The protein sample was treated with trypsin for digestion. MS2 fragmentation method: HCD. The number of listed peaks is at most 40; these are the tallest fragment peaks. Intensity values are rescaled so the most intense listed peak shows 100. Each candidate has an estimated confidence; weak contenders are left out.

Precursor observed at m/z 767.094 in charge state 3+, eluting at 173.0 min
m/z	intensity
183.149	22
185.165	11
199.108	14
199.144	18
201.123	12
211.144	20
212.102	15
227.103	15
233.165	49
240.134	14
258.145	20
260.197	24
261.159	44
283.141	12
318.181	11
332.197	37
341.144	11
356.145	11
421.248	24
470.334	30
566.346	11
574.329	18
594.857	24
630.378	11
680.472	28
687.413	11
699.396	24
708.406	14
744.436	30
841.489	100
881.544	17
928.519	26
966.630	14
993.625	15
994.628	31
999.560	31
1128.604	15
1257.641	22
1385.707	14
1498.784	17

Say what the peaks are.
m/z 574.329: y5
m/z 687.413: y6
m/z 744.436: y7
m/z 841.489: y8
m/z 421.248: y8^2
m/z 928.519: y9
m/z 999.560: y10
m/z 1128.604: y11
m/z 1257.641: y12
m/z 1385.707: y13
m/z 1498.784: y14
m/z 261.159: b2
m/z 332.197: b3
m/z 233.165: a2
m/z 240.134: int. EK-H2O
m/z 258.145: int. EK
m/z 318.181: int. FAV

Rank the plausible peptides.
LFAVLEKIQEEASPGLNATIR
Conf.: 0.99

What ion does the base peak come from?
The peak at m/z 841.489 is assigned to y8, which represents the last 8 residues (PGLNATIR), charge 1+.

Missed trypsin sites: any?
Missed sites: 1, after K7.

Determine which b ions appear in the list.
b2 and b3.